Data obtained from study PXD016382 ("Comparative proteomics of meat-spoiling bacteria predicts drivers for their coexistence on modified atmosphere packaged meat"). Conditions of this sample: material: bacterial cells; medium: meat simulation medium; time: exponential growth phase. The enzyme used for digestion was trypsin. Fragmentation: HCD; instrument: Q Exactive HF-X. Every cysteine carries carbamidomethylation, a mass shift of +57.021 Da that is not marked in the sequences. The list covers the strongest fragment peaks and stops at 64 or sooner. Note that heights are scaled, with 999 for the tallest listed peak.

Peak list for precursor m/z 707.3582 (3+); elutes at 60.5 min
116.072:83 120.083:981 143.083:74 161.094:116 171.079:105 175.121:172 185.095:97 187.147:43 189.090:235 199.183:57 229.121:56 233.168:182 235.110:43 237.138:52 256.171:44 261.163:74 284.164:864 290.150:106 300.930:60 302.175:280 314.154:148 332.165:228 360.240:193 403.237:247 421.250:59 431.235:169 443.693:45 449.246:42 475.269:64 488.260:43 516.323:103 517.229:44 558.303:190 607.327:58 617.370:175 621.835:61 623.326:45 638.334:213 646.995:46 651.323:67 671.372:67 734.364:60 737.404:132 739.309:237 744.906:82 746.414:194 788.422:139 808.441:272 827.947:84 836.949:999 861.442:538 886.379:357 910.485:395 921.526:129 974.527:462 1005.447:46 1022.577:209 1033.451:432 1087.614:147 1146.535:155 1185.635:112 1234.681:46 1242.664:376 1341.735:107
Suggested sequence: VHGSENDFFILDETLLDR
Assignment confidence: 0.99
Modifications: none | Theoretical neutral mass: 2119.0222 Da | Matched intensity: 38% | Bonds covered: 12 of 17 | Species: Carnobacterium maltaromaticum
Fragment annotation: 120.083 is imm. F | 861.442 is y7 | 974.527 is y8 | 1033.451 is b9 | 886.379 is b8 | 403.237 is y3 | 739.309 is b7 | 746.414 is y6 | 617.370 is y5 | 175.121 is y1 | 1146.535 is b10 | 1087.614 is y9 | 290.150 is y2 | 516.323 is y4 | 237.138 is b2 | 1234.681 is y10 | 443.693 is b8 2+ | 517.229 is b9 2+
Probably co-isolated: STIFPSFVGYTIAVYDGRK (3+, m/z 707.72): 189.090 is b2 | 302.175 is b3 | 360.240 is y3 | 449.246 is b4 | 475.269 is y4 | 638.334 is y5 | 737.404 is y6 | 808.441 is y7 | 921.526 is y8 | 1022.577 is y9 | 1185.635 is y10 | 1242.664 is y11 | 1341.735 is y12